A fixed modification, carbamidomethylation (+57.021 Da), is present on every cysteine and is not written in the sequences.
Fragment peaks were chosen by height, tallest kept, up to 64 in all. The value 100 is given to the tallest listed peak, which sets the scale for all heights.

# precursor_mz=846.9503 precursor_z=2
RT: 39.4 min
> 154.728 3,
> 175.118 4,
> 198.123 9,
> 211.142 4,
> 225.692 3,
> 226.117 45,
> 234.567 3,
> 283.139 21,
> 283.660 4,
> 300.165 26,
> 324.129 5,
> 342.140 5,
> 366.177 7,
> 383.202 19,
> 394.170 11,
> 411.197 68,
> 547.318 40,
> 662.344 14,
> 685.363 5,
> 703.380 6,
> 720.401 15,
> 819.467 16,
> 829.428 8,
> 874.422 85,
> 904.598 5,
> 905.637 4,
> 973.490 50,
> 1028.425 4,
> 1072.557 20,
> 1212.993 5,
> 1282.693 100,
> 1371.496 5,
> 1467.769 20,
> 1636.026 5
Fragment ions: 175.118: y1 +R | 547.318: y5 | 662.344: y6 +D | 874.422: y8 +PD | 973.490: y9 +V | 1072.557: y10 +V | 1282.693: y12 +PL | 1467.769: y14 +GQ | 226.117: b2 +PQ | 283.139: b3 +G | 411.197: b4 +Q | 720.401: b7 +PLV | 819.467: b8 +V | 394.170: b4-17 | 703.380: b7-17 | 198.123: a2 | 383.202: a4 | 211.142: int. PL
Candidates: {"PQGQPLVVPDDGLTTR": "99%"}
Calculated monoisotopic mass: 1691.8842 Da; Precursor error: +1.1 ppm; Bonds covered: 9 of 15; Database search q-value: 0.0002; Organism: Mycolicibacterium smegmatis; Observed mass: 1691.886 Da

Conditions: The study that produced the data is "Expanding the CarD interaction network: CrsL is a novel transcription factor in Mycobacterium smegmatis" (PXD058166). The sample derives from Mycolicibacterium smegmatis. Experimental condition: material: cells; genotype: CarD-FLAG; treatment: anhydrotetracycline induction; dose: 1 ng/mL anhydrotetracycline; time: stationary phase (24 h); medium: Middlebrook 7H9 with 0.2% glycerol and 0.05% Tween 80; extract: anti-FLAG immunoprecipitation eluate. The protein sample was treated with trypsin for digestion. Fragmentation by HCD; spectra measured on Orbitrap Fusion Lumos.